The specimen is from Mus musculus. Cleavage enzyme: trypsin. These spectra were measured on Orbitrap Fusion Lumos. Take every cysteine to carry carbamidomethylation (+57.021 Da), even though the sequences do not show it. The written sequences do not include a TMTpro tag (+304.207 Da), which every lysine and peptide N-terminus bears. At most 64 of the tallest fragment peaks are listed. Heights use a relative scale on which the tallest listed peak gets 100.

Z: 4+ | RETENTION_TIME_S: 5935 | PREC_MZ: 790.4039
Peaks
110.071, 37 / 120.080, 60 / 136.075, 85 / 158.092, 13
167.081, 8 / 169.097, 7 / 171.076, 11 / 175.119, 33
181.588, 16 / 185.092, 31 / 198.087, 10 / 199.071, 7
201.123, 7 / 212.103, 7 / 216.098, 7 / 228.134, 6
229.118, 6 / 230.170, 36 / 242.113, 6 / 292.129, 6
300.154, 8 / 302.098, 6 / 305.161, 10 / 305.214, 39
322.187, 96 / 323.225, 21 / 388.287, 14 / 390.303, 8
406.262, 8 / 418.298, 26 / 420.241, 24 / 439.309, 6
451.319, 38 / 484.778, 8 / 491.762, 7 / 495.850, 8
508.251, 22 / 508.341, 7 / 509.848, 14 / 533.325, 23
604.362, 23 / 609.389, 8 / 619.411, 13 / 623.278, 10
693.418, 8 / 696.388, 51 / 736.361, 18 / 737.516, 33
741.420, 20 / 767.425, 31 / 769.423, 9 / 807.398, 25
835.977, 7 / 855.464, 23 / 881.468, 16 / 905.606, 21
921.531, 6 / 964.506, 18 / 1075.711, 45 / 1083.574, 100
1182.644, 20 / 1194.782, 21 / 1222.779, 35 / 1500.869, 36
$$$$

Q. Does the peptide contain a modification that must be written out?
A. No, none to report.

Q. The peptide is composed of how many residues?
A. 22 amino acid residues.

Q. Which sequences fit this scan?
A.
- KPALGFYDTSEENYQALDADFR - 99%

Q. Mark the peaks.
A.
m/z 120.080: F immonium
m/z 136.075: Y immonium
m/z 158.092: y1-17
m/z 169.097: PA internal
m/z 175.119: y1
m/z 201.123: LD-28 internal
m/z 229.118: LD internal
m/z 292.129: YQ internal
m/z 300.154: ALD internal
m/z 302.098: DAD internal
m/z 305.161: y2-17
m/z 305.214: whole tag
m/z 322.187: y2
m/z 508.251: y4
m/z 509.848: b4(2+)
m/z 623.278: y5
m/z 693.418: b7(2+)
m/z 736.361: y6
m/z 737.516: b1
m/z 807.398: y7
m/z 835.977: b10-18(2+)
m/z 905.606: b3
m/z 1075.711: b5
m/z 1194.782: a6
m/z 1222.779: b6
m/z 1500.869: b8

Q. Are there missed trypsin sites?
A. It has none.

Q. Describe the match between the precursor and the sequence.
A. Using the theoretical m/z of 790.4036, one obtains an error of +0.4 ppm.